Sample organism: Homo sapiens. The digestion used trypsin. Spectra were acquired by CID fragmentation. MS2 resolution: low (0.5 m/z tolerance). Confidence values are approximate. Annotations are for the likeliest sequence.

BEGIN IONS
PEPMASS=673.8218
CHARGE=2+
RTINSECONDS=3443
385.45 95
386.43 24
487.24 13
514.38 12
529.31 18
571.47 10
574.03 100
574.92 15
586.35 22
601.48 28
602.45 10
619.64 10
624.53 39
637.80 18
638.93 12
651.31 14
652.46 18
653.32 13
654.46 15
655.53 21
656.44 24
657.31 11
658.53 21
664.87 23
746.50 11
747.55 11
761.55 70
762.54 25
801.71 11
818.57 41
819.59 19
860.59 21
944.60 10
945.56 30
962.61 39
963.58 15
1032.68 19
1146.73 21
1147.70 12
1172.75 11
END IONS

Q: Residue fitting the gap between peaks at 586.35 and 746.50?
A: Here the gap is 160.15, a match for cysteine (C) with carbamidomethylation with its residue mass of 160.03.

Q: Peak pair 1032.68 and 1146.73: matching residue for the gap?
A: The peaks are 114.05 apart, matching asparagine (N) with residue mass 114.04.

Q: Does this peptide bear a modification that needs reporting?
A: Yes, it carries carbamidomethylation on D4 and carbamidomethylation on C6.

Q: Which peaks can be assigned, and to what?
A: 385.45 = y3, 514.38 = y4, 601.48 = y5, 761.55 = y6, 860.59 = y7, 1032.68 = y8, 1146.73 = y9, 574.03 = y9 2+, 624.53 = y10 2+, 586.35 = b5, 746.50 = b6, 962.61 = b8, 1172.75 = b10, 944.60 = b8-H2O, 945.56 = b8-NH3, 664.87 = parent-H2O 2+, 386.43 = y3 M+1, 602.45 = y5 M+1, 762.54 = y6 M+1, 963.58 = b8 M+1, 1147.70 = y9 M+1

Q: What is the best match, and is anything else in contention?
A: VTND[+57.0215]VC[+57.0215]SEPLR
P(correct): 90%